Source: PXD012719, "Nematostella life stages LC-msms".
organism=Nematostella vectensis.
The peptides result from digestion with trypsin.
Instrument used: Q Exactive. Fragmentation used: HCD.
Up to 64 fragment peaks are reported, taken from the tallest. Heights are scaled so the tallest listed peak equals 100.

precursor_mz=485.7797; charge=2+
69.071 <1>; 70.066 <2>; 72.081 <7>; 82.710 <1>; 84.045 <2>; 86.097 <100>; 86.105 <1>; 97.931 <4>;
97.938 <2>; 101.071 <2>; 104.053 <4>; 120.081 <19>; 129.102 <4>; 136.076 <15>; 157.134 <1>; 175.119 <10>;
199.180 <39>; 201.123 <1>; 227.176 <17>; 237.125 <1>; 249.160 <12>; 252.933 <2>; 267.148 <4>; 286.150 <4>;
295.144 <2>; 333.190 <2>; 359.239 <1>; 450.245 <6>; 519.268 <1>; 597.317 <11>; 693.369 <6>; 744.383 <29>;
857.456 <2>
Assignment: ILFFFQR
Match probability: 99%
PTMs: none; Molecular formula: C50H71N11O9; Error: +1.3 ppm; Share of listed intensity explained: 77%; Bonds covered: 4 of 6; From protein: Uncharacterized protein (NEMVEDRAFT_v1g199401, A7RMR4); Protein positions: 158-164; Precursor neutral mass: 969.545 Da; Stretches of unproven order: F5-Q6
Annotated peaks:
y1: 175.119
y3: 450.245
y4: 597.317
y5: 744.383
b2: 227.176
y2-NH3: 286.150
a2: 199.180
internal FF-CO: 267.148
internal FF: 295.144
imm. Q-NH3: 84.045
imm. L/I: 86.097
imm. Q: 101.071
imm. F: 120.081